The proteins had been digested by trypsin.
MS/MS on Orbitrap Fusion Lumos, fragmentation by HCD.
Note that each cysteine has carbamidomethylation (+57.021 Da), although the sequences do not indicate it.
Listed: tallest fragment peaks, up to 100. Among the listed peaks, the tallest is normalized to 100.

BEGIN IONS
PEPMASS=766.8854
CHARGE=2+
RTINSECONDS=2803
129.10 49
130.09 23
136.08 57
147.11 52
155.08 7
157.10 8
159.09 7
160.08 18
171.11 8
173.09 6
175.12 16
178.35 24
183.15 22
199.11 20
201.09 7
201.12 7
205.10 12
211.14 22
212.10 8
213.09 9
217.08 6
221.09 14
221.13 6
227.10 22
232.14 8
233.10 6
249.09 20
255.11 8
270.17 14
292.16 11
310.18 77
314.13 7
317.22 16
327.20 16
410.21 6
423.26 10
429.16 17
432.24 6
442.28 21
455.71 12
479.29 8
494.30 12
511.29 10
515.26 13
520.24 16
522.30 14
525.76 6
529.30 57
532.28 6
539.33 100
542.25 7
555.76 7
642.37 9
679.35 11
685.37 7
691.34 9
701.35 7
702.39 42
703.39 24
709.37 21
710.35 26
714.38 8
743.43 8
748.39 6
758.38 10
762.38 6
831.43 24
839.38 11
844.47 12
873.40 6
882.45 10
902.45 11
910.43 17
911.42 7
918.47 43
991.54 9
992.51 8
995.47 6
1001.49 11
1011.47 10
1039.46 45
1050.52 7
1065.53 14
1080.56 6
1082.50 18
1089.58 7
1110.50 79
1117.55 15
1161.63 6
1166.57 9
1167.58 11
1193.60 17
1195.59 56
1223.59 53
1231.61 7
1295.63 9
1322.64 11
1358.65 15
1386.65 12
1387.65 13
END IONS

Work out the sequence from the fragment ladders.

The precursor ion (m/z 766.8854, charge 2+) has a neutral mass of 1531.756 Da.

y ladder from the C-terminus, baseline water + proton = 19.018:
y1 147.11: +128.09 = K
y2 310.18: +163.07 = Y
y3 423.26: +113.08 = L/I
y4 494.30: +71.04 = A
From the final y ion to the whole peptide (MH+): 1038.46 = a gap (residues unknown)

b ladder as read from the N-terminus, with a proton (1.007) as the base:
b 532.28: +531.27 = a gap (residues unknown)
b 679.35: +147.07 = F
b 839.38: +160.03 = C(+57.02)
b 910.43: +71.05 = A
b 1039.46: +129.03 = E
b 1110.50: +71.04 = A
b 1223.59: +113.09 = L/I
b 1386.65: +163.06 = Y
Delta (MH+ - H2O - last b): 128.10 = K

These singly charged ions give only part of the sequence: [531.27]FCAEALYK. L = Leu or Ile.

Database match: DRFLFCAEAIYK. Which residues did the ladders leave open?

531.27: DRFL, 531.281 by calculation
Peptide mass: 1531.749 Da (calculated).

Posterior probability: 0.99
Peaks accounted for: b9 = 1110.50, y2 = 310.18, imm Y = 136.08, a10 = 1195.59, b10 = 1223.59, y1 = 147.11, y1-H2O = 129.10, b8 = 1039.46, y1-NH3 = 130.09, y11++ = 709.37, a9 = 1082.50, b7 = 910.43, b8++ = 520.24, a11 = 1358.65, b4-NH3 = 515.26, b11 13C = 1387.65, b11 = 1386.65, b7++ = 455.71, y4 = 494.30, b5 = 679.35, y2-H2O = 292.16, b6 = 839.38, a8 = 1011.47, y3 = 423.26, b2-NH3 = 255.11, b9++ = 555.76, b4 = 532.28
Probably mixed in: MTPTKPM(ox)VVETFSEYPPLGR [z=3] - y1 = 175.12, y2 = 232.14, b2 = 233.10, y4 = 442.28, y5 = 539.33, y6 = 702.39, y7 = 831.43, b8 = 902.45, y8 = 918.47, y9 = 1065.53, y11 = 1295.63